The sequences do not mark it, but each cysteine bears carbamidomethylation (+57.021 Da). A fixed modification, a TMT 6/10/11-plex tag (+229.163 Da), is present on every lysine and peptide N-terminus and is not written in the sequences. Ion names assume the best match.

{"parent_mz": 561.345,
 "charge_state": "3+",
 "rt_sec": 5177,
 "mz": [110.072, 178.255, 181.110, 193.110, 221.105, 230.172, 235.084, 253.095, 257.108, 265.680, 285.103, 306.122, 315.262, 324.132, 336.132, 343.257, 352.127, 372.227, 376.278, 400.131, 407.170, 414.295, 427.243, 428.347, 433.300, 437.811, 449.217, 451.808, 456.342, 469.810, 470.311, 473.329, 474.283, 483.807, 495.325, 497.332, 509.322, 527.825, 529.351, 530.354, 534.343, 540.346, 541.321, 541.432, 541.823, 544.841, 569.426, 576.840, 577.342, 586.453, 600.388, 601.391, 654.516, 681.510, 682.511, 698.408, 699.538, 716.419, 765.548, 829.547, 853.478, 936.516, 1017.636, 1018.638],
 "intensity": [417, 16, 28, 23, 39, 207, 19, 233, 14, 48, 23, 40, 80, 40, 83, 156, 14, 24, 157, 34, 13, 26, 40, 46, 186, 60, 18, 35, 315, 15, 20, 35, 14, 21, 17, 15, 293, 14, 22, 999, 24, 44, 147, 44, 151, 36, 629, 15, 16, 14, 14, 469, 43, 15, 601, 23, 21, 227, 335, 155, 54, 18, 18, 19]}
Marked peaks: 376.278 (y1 +K), 433.300 (y2 +G), 530.354 (y3 +P), 265.680 (y3^2), 601.391 (y4 +A), 716.419 (y5 +D), 853.478 (y6 +H), 427.243 (y6^2), 343.257 (b1 +I), 456.342 (b2 +I), 569.426 (b3 +L), 682.511 (b4 +L), 829.547 (b5 +M(+15.99)), 483.807 (b6^2 +H), 541.321 (b7^2 +D), 576.840 (b8^2 +A), 698.408 (y5-18), 936.516 (y7-64), 765.548 (b5-64), 1017.636 (b7-64), 315.262 (a1), 428.347 (a2), 541.432 (a3), 654.516 (a4), 253.095 (int. HD), 257.108 (int. M(+15.99)H-28), 285.103 (int. M(+15.99)H), 324.132 (int. HDA), 400.131 (int. M(+15.99)HD), 110.072 (immonium H), 230.172 (whole tag), 541.823 (b7^2 isotope), 577.342 (b8^2 isotope), 1018.638 (b7-64 isotope)
Peptide matches:
* IILLM(+15.99)HDAPGK | very high, 99%
Modified residues: oxidation on M5; Chemical formula: C71[13C]8H134N16[15N]2O19S; Share of listed intensity explained: 85%; Backbone bonds with an ion: 10 of 10; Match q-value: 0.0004; From protein: Polysaccharide deacetylase (Dhaf_4727, B8FYX0); Species: Desulfitobacterium hafniense; Measured neutral mass: 1681.013 Da

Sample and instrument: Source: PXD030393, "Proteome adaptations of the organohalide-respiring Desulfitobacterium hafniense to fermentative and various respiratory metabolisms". Biological source: Desulfitobacterium hafniense DCB-2. Sample conditions: strain: DCB-2; material: cells; extract: OFF-Gel peptide fraction; fraction: 09. Cleaved with trypsin. Spectra were recorded on Orbitrap Fusion Lumos using HCD fragmentation.